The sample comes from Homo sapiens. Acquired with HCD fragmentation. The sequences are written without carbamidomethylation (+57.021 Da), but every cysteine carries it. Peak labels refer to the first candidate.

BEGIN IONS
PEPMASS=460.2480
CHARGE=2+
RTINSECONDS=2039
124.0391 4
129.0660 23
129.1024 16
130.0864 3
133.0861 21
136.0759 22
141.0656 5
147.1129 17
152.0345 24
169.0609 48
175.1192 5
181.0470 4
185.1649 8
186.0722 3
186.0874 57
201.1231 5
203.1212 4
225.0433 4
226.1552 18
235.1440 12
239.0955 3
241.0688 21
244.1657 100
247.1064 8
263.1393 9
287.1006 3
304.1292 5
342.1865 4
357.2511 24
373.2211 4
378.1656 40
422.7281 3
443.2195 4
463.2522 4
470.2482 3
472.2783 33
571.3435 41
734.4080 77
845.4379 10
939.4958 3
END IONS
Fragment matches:
129.1024: y1-H2O
130.0864: y1-NH3
136.0759: imm. Y
147.1129: y1
169.0609: b2-NH3
186.0874: b2
226.1552: y2-H2O
235.1440: internal-YV-CO
244.1657: y2
263.1393: internal-YV
357.2511: y3
378.1656: internal-YVD
422.7281: y7-H2O(2+)
472.2783: y4
571.3435: y5
734.4080: y6
845.4379: y7-NH3
What it could be:
- GQYVDLPK	99%
PTMs: none; Calculated mass: 918.4811 Da; Explained intensity: 76%; Backbone bonds with an ion: 6 of 7; Protein match: Isochorismatase domain-containing protein 1 (ISOC1, Q96CN7); Taxon: Homo sapiens; Observed mass: 918.481 Da